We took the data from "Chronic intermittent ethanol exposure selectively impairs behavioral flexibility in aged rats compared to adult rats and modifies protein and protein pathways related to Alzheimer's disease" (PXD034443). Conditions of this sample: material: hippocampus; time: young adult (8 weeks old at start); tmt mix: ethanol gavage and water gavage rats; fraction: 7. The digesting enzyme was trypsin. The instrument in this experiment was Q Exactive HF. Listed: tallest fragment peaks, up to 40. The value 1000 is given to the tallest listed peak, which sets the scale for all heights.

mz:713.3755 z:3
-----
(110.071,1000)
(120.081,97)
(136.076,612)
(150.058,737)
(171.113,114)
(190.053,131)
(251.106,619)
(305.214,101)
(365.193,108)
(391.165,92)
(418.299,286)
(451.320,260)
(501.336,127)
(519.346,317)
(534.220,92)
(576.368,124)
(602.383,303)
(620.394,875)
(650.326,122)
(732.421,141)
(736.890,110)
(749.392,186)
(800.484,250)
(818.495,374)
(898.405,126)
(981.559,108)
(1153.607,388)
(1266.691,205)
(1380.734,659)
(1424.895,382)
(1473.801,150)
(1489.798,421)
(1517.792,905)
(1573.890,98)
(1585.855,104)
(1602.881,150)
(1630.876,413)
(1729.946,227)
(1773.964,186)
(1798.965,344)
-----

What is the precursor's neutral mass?
A neutral mass of 2137.105 Da follows from (m/z − 1.00728) × 3.

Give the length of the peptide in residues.
The peptide has 17 residues.

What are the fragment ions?
150.058 [y(1)], 251.106 [y(2)], 418.299 [b(1)], 519.346 [b(2)], 620.394 [b(3)], 818.495 [b(5)], 981.559 [b(6)], 1153.607 [b(8)], 1266.691 [b(9)], 1380.734 [b(10)], 1517.792 [b(11)], 1630.876 [b(12)], 1729.946 [b(13)], 391.165 [y(4)-H2O], 501.336 [b(2)-H2O], 602.383 [b(3)-H2O], 800.484 [b(5)-H2O], 1798.965 [b(14)-H2O], 1489.798 [a(11)], 1602.881 [a(12)], 365.193 [int LNH], 534.220 [int PTYGD], 110.071 [imm. H], 136.076 [imm. Y], 305.214 [tag ion]

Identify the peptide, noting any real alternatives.
[+304.2071]-LTTPTYGDLNHLVSATM (0.99)

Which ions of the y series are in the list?
y1 and y2.